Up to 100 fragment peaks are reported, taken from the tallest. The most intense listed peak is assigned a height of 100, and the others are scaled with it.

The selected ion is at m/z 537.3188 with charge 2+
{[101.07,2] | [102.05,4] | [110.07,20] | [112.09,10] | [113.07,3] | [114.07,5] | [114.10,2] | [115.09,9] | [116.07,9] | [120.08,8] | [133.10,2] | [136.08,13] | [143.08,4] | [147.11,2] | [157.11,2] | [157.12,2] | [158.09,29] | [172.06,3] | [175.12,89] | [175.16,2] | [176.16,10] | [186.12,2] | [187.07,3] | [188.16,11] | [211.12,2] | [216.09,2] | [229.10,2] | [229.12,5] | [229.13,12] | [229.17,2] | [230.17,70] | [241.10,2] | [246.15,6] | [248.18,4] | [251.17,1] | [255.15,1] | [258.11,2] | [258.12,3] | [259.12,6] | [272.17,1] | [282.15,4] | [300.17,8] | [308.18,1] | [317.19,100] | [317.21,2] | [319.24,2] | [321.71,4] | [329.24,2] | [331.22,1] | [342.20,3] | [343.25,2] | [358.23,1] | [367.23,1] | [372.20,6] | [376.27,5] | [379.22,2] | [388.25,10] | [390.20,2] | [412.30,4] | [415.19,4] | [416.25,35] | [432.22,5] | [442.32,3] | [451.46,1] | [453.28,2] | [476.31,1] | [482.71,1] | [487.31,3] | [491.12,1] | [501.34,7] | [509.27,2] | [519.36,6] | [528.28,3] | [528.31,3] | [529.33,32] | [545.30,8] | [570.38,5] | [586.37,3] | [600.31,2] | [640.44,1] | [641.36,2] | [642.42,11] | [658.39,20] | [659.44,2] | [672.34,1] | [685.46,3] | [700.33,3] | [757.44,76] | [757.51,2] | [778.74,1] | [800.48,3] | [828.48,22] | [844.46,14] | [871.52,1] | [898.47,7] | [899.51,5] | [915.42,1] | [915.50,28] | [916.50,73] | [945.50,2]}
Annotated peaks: [(175.12, "y1+ +R"), (246.15, "y2+ +A"), (317.19, "y3+ +A"), (432.22, "y4+ +D"), (545.30, "y5+ +I"), (658.39, "y6+ +I"), (416.25, "b1+ +[TMT6plex]-W"), (529.33, "b2+ +I"), (642.42, "b3+ +I"), (757.44, "b4+ +D"), (828.48, "b5+ +A"), (157.11, "y1-H2O+"), (158.09, "y1-NH3+"), (229.13, "y2-NH3+"), (300.17, "y3-NH3+"), (415.19, "y4-NH3+"), (528.28, "y5-NH3+"), (641.36, "y6-NH3+"), (388.25, "a1+"), (501.34, "a2+"), (800.48, "a5+"), (528.31, "prec-H2O++"), (115.09, "int. AA-CO"), (143.08, "int. AA"), (187.07, "int. DA"), (229.12, "int. ID"), (258.11, "int. DAA"), (342.20, "int. IID"), (112.09, "immonium R-NH3"), (230.17, "intact tag")]
Best candidate: [TMT6plex]-WIIDAAR, probability 99%
PTMs: a TMT 6/10/11-plex tag on the N-terminus
Molecular formula: C47[13C]4H81N12[15N]O12
Share of listed intensity explained: 64%
Cleavages seen: 6 of 6
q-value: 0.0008
Protein match: Small ribosomal subunit protein uS7m (NEMVEDRAFT_v1g193667, A7SUI0)
Residues: 87-93
Species: Nematostella vectensis
Residues whose order the peaks leave open: none

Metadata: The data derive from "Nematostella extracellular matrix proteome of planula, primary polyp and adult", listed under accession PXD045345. Organism(s): Nematostella vectensis. Recorded for this sample: material: decellularized mesoglea (extracellular matrix). Cleaved with trypsin. Mass spectrometer: Q Exactive.